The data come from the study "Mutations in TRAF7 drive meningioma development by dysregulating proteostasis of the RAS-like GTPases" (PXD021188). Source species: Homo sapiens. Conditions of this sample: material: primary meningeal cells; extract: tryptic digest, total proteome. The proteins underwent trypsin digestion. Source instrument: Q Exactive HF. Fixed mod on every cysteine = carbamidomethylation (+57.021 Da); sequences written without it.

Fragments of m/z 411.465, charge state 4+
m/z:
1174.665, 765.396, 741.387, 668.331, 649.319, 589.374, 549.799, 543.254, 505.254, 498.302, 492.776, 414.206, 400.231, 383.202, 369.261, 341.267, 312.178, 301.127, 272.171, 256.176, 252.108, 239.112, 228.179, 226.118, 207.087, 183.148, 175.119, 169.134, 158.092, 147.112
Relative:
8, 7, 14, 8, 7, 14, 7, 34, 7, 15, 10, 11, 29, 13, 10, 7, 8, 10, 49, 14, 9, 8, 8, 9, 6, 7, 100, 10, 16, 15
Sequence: RVLEENHVEHQPR
Confidence in the match: 99%
Modified residues: none
Chemical formula: C69H111N25O22
Cleavages seen: 8 of 12
Protein match: Oxysterol-binding protein-related protein 3 (OSBPL3, Q9H4L5)
Residues the ladder does not order: R1-V2, E5-N6, V8-H10
Identified fragments:
y1	175.12
y2	272.17
y3	400.23
y1-NH3	158.09
b4	498.30
b2	256.18
b6	741.39
y6^2	383.20
b3	369.26
int NH	252.11
int QP	226.12
a2	228.18
a3	341.27
y6	765.40